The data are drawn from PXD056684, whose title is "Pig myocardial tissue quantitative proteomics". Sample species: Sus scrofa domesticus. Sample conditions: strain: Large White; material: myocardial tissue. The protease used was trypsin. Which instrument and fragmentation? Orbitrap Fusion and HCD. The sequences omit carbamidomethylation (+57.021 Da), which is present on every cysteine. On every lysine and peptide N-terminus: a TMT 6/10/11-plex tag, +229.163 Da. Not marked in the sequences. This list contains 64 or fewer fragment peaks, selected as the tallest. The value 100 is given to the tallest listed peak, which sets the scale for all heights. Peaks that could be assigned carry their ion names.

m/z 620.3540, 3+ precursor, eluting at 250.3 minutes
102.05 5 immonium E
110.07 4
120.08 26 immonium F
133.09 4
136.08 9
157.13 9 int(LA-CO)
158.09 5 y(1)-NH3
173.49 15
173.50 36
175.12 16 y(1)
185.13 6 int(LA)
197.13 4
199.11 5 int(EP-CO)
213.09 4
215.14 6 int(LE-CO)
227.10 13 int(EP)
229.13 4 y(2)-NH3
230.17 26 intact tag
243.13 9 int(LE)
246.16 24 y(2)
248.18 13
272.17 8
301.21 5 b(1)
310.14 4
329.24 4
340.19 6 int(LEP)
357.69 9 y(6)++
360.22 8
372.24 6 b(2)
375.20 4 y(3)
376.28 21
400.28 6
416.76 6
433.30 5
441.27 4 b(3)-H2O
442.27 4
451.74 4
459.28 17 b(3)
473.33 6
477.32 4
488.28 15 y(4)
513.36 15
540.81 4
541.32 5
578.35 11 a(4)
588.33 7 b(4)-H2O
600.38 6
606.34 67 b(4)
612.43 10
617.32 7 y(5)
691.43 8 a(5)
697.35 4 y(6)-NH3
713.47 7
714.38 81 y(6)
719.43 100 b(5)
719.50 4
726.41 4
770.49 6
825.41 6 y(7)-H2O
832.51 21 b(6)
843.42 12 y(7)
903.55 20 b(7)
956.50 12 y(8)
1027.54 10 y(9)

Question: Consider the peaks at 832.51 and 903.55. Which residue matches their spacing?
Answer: The match is alanine (A): gap 71.04, residue mass 71.04.

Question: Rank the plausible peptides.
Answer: AASFLLALEPELEAR (secure, 99%)